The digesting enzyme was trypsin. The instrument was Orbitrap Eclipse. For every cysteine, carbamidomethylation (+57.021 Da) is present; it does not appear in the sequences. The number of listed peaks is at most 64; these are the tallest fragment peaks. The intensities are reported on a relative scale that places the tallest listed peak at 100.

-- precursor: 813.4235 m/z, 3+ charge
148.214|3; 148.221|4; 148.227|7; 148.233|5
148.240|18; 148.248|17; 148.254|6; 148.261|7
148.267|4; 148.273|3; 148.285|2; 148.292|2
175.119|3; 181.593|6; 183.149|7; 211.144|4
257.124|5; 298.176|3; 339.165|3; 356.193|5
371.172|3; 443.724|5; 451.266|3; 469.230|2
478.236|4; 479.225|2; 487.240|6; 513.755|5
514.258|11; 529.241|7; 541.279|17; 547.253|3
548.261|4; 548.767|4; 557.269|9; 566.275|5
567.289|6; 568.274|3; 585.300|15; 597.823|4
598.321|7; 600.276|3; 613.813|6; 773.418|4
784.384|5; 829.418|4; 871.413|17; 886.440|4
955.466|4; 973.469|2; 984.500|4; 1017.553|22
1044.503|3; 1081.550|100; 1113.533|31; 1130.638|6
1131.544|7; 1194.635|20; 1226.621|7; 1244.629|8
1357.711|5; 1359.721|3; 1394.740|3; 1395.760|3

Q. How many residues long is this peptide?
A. Length: 23 residues.

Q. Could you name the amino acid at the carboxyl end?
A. R, that is, arginine.

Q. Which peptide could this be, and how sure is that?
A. {"QGAVSAAPFGSASILPISWM[Oxidation]YIR": "98%"}

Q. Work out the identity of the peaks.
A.
y(1): 175.119
int. LP-CO: 183.149
int. LP: 211.144
b(3): 257.124
int. PIS: 298.176
b(4)-NH3: 339.165
b(4): 356.193
y(3): 451.266
b(6): 514.258
y(8) 2+: 541.279
int. PFGSAS: 547.253
b(7)-H2O: 567.289
b(7)-NH3: 568.274
b(7): 585.300
y(9) 2+: 597.823
y(5): 784.384
b(9): 829.418
y(6): 871.413
b(10): 886.440
b(11)-H2O: 955.466
b(11): 973.469
y(7): 984.500
y(8)-CH4SO: 1017.553
b(12): 1044.503
y(8): 1081.550
b(13)-H2O: 1113.533
y(9)-CH4SO: 1130.638
b(13): 1131.544
y(9): 1194.635
b(14)-H2O: 1226.621
b(14): 1244.629
b(15): 1357.711
y(11): 1394.740